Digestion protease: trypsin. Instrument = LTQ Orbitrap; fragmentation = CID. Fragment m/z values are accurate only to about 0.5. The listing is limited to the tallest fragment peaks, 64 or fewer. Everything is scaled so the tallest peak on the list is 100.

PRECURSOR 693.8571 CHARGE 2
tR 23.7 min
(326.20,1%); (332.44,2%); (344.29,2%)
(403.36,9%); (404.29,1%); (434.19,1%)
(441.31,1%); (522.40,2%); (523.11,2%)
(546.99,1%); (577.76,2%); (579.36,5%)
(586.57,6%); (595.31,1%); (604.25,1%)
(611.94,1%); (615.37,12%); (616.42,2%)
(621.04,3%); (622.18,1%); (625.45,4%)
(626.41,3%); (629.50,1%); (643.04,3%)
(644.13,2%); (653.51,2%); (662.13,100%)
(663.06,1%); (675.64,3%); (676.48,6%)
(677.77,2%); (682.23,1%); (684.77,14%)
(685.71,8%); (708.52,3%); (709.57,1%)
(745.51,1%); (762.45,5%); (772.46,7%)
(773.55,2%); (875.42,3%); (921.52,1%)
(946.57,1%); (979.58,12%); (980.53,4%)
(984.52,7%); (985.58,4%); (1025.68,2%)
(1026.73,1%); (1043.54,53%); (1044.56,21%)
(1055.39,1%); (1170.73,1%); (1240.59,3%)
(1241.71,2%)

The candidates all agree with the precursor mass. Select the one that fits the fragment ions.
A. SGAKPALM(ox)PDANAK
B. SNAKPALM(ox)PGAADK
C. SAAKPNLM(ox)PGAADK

A, which is SGAKPALM(ox)PDANAK. b and y ions matched to peaks: 18 for A, 4 for B and 5 for C.

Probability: 0.99
Ions assigned: 344.29 b4; 403.36 y4; 404.29 y4 isotope; 522.40 y10^2; 586.57 y11^2; 615.37 y6; 616.42 y6 isotope; 625.45 b7; 684.77 p-H2O^2; 762.45 y7; 772.46 b8; 773.55 b8 isotope; 875.42 y8; 984.52 b10; 985.58 b10 isotope; 1043.54 y10; 1044.56 y10 isotope; 1240.59 b13; 1241.71 b13 isotope